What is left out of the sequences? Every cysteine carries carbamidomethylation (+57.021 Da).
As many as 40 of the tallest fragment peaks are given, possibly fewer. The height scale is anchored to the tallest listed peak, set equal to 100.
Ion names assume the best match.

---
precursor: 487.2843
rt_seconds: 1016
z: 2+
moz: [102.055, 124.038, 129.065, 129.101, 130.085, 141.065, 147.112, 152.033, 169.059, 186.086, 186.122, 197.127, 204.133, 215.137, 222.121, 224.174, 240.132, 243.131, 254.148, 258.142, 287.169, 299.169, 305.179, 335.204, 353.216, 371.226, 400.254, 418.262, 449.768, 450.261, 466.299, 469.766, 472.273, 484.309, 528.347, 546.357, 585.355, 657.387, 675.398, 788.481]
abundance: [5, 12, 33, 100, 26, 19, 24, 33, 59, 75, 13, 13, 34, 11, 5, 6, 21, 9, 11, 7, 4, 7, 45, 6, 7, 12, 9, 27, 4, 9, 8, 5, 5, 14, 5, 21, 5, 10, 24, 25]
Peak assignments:
147.112	y1 +K
204.133	y2 +G
305.179	y3 +T
418.262	y4 +L
546.357	y5 +K
675.398	y6 +E
788.481	y7 +L
186.086	b2 +GQ
299.169	b3 +L
129.101	y1-18
130.085	y1-17
186.122	y2-18
287.169	y3-18
400.254	y4-18
528.347	y5-18
657.387	y6-18
449.768	y8-18^2
450.261	y8-17^2
169.059	b2-17
197.127	int. LT-18
215.137	int. LT
240.132	int. EK-18
243.131	int. LE
258.142	int. EK
353.216	int. LEK-18
371.226	int. LEK
472.273	int. EKLT
484.309	int. LEKL
102.055	imm(E)
Top hit: GQLEKLTGK - very strong
Elemental formula: C42H76N12O14
Mass error: -6.5 ppm
Share of listed intensity explained: 81%
Bonds covered: 7 of 8
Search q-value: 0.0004
From protein: Small ribosomal subunit protein uS3 (rpsC, Q9L0D4)
Residues: 88-96
Species: Streptomyces coelicolor
Observed mass: 972.554 Da

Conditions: The specimen is from Streptomyces coelicolor A3(2). Sample conditions: strain: A3(2); material: 70S ribosome fraction; genotype: wblC deletion mutant; treatment: tetracycline; dose: 0.25 µg/ml; time: 2 h. Protein digestion was performed with trypsin. Setup: Q Exactive, HCD.